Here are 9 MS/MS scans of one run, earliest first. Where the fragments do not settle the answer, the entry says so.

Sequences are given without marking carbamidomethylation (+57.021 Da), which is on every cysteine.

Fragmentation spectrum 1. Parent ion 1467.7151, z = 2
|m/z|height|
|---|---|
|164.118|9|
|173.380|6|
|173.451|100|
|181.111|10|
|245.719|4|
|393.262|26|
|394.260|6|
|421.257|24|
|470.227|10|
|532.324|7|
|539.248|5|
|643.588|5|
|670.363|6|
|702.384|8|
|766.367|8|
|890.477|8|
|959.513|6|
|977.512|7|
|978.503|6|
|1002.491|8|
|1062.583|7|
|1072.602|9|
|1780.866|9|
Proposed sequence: VLAHPASVDSIPTSANQEDHVSM[Oxidation]GSVAAK, 0.60
Fragment ions: 766.367 y8, 1002.491 y10, 421.257 b4, 890.477 b9, 977.512 b10, 702.384 y8-64, 959.513 b10-18, 393.262 a4, 470.227 PASVD internal

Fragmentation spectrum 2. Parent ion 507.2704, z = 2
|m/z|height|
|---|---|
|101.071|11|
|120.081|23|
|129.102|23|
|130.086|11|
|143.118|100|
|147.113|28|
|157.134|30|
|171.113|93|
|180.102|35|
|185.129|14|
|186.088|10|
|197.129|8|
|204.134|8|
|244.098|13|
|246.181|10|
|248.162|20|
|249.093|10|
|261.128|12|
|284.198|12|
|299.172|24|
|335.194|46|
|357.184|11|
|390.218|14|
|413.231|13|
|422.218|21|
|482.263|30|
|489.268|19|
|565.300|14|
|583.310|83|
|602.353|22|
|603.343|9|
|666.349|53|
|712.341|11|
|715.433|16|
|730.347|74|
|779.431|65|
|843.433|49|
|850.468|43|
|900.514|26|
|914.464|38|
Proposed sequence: VALM[Oxidation]TFSTK, 0.99
Formula: C45H76N10O14S | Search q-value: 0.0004
Fragment ions: 147.113 y1, 248.162 y2, 335.194 y3, 482.263 y4, 583.310 y5, 730.347 y6, 843.433 y7, 422.218 y7(2+), 914.464 y8, 171.113 b2, 284.198 b3, 129.102 y1-18, 130.086 y1-17, 565.300 y5-18, 666.349 y6-64, 712.341 y6-18, 779.431 y7-64, 390.218 y7-64(2+), 850.468 y8-64, 143.118 a2, 157.134 AL-28 internal, 185.129 AL internal, 249.093 M[Oxidation]T internal, 261.128 LM[Oxidation] internal, 120.081 immonium F
Further peaks fit a co-eluting peptide: IGQIINEVK, charge 2, m/z 507.30; its peaks: 246.181 y2, 299.172 b3, 489.268 y4, 602.353 y5, 715.433 y6, 900.514 y8

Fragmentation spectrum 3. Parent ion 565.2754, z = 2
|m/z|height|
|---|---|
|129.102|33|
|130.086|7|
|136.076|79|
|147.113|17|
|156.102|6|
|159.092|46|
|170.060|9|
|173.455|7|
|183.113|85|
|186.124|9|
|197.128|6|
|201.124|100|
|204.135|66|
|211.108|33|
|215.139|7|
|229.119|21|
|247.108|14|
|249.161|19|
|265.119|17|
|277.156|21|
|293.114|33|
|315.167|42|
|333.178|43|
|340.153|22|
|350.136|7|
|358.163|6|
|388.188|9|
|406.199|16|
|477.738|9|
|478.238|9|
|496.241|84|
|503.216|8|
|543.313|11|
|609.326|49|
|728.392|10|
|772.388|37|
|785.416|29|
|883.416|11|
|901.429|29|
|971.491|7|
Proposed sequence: EVEYLYEGK, 0.99
Formula: C52H76N10O18 | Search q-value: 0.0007
Fragment ions: 147.113 y1, 204.135 y2, 333.178 y3, 496.241 y4, 609.326 y5, 772.388 y6, 901.429 y7, 229.119 b2, 358.163 b3, 129.102 y1-18, 130.086 y1-17, 186.124 y2-18, 315.167 y3-18, 883.416 y7-18, 211.108 b2-18, 340.153 b3-18, 503.216 b4-18, 201.124 a2, 249.161 YL-28 internal, 265.119 EY-28 internal, 277.156 YL internal, 293.114 EY internal, 350.136 YEG internal, 388.188 EYL-18 internal, 406.199 EYL internal, 136.076 immonium Y

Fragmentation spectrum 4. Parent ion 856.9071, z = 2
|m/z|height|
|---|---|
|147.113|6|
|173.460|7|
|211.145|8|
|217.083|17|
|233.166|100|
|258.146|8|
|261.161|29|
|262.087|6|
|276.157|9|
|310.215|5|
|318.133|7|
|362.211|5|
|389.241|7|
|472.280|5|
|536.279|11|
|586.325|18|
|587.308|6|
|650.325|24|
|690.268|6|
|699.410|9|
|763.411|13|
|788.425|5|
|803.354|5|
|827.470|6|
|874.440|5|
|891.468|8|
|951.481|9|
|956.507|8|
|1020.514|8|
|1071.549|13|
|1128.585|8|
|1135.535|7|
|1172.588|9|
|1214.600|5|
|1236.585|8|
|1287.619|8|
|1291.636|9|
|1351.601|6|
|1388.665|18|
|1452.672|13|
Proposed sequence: FITDTDEQINM[Oxidation]IEK, 0.99
Formula: C73H117N17O28S | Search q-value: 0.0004
Fragment ions: 147.113 y1, 276.157 y2, 389.241 y3, 536.279 y4, 650.325 y5, 763.411 y6, 891.468 y7, 1020.514 y8, 1135.535 y9, 1236.585 y10, 1351.601 y11, 1452.672 y12, 261.161 b2, 362.211 b3, 258.146 y2-18, 472.280 y4-64, 586.325 y5-64, 699.410 y6-64, 827.470 y7-64, 874.440 y7-17, 956.507 y8-64, 1172.588 y10-64, 1287.619 y11-64, 1388.665 y12-64, 233.166 a2, 217.083 TD internal, 262.087 NM[Oxidation] internal, 318.133 TDT internal

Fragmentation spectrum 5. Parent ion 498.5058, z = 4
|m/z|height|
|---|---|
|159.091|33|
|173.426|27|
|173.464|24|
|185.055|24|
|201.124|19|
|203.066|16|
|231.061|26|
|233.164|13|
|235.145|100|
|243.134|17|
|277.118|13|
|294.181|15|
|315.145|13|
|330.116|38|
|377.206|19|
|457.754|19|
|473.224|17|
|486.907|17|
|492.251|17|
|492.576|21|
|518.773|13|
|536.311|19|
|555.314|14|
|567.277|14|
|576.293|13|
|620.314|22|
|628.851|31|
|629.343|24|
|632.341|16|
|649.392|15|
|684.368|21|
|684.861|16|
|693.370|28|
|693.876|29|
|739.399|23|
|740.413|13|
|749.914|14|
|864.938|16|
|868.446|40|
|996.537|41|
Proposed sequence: YVDDIEFIKESFKTEK, 0.99
Formula: C92H139N19O30 | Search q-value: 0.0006
Fragment ions: 377.206 y3, 739.399 y6, 868.446 y7, 996.537 y8, 555.314 y9(2+), 628.851 y10(2+), 693.370 y11(2+), 749.914 y12(2+), 864.938 y14(2+), 684.368 y11-18(2+), 684.861 y11-17(2+), 235.145 a2, 693.876 y11(2+) 13C

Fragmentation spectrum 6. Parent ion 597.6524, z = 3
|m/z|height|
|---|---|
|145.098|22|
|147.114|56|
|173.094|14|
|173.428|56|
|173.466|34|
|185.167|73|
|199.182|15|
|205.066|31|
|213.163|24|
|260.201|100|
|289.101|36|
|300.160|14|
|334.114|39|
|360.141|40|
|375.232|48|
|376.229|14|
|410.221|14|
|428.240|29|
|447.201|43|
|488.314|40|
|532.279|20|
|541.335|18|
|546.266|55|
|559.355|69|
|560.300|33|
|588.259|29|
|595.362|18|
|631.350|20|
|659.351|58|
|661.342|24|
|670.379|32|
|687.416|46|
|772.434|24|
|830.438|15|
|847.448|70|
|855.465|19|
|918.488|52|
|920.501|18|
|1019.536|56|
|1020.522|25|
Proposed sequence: VIGM[Oxidation]ELITACQAIDLK, 0.99
Formula: C77H135N19O25S2 | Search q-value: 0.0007
Fragment ions: 147.114 y1, 260.201 y2, 375.232 y3, 488.314 y4, 559.355 y5, 687.416 y6, 847.448 y7, 918.488 y8, 1019.536 y9, 213.163 b2, 546.266 b5, 659.351 b6, 772.434 b7, 541.335 y5-18, 670.379 y6-17, 855.465 b8-18, 185.167 a2, 145.098 TA-28 internal, 173.094 TA internal, 205.066 GM[Oxidation] internal, 289.101 CQ internal, 300.160 AID internal, 334.114 GM[Oxidation]E internal, 360.141 ACQ internal, 447.201 IGM[Oxidation]E internal

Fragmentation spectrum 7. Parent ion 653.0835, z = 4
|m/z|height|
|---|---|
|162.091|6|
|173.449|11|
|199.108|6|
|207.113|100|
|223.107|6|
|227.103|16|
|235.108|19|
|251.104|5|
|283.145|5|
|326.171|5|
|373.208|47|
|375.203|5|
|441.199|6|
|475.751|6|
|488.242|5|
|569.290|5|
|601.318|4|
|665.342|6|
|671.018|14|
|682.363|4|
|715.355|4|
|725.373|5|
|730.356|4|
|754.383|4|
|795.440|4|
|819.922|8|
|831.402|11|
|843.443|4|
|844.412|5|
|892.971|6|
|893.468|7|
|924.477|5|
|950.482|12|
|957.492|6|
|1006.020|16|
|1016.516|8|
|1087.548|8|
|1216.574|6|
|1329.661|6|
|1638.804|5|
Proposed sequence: SFYSNPEVDKLLEAGKTELDPEK, 0.99
Formula: C116H181N27O41 | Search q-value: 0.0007
Fragment ions: 373.208 y3, 488.242 y4, 601.318 y5, 730.356 y6, 831.402 y7, 1016.516 y9, 1087.548 y10, 1216.574 y11, 1329.661 y12, 665.342 y12(2+), 843.443 y15(2+), 892.971 y16(2+), 957.492 y17(2+), 1006.020 y18(2+), 671.018 y18(3+), 235.108 b2, 207.113 a2, 326.171 PEV internal, 569.290 PEVDK internal, 893.468 y16(2+) 13C

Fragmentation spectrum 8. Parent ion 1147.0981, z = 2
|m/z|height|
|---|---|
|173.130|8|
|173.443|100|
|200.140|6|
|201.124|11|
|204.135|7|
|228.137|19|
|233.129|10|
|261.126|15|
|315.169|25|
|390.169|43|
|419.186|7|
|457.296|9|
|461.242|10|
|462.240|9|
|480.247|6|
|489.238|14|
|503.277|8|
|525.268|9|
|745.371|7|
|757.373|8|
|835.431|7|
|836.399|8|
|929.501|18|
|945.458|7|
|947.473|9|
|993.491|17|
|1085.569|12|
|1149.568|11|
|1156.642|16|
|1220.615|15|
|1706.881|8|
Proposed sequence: SLNLNIDGFVAGVGTGGTVM[Oxidation]GIGK, 0.90
Formula: C99H165N27O33S | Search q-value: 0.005
Fragment ions: 204.135 y2, 835.431 y9, 993.491 y11, 1220.615 y14, 201.124 b2, 315.169 b3, 929.501 y11-64, 525.268 b5-17, 173.130 a2

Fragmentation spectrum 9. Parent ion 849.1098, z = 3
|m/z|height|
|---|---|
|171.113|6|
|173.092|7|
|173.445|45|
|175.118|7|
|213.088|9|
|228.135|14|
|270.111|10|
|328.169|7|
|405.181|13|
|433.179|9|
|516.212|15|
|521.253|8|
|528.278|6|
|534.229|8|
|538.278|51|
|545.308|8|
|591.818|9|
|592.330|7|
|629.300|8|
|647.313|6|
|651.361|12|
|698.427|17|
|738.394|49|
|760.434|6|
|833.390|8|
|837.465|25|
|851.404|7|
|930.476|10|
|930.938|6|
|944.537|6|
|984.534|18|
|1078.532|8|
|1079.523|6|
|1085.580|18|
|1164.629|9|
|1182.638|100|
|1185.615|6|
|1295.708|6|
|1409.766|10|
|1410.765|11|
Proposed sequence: ATPDGYTIGFINLPTFVSLPHER, 0.99
Formula: C118H177N29O34 | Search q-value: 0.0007
Fragment ions: 175.118 y1, 538.278 y4, 651.361 y5, 738.394 y6, 837.465 y7, 984.534 y8, 1085.580 y9, 1182.638 y10, 591.818 y10(2+), 1295.708 y11, 1409.766 y12, 173.092 b2, 521.253 y4-17, 1164.629 y10-18, 171.113 IG internal, 213.088 PD internal, 228.135 IN internal, 270.111 PDG internal, 1410.765 y12 13C

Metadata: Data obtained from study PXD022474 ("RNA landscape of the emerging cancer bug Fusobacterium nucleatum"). Sampled organism(s): Fusobacterium nucleatum subsp. nucleatum ATCC 23726. Proteins alkylated, acetone precipitated and trypsin digested; peptides desalted and analysed by nano LC-MS/MS on an Orbitrap Fusion with PicoView ion source. Sample details: strain: ATCC 23726. The proteins had been digested by trypsin. Spectra were recorded on Orbitrap Fusion using HCD fragmentation.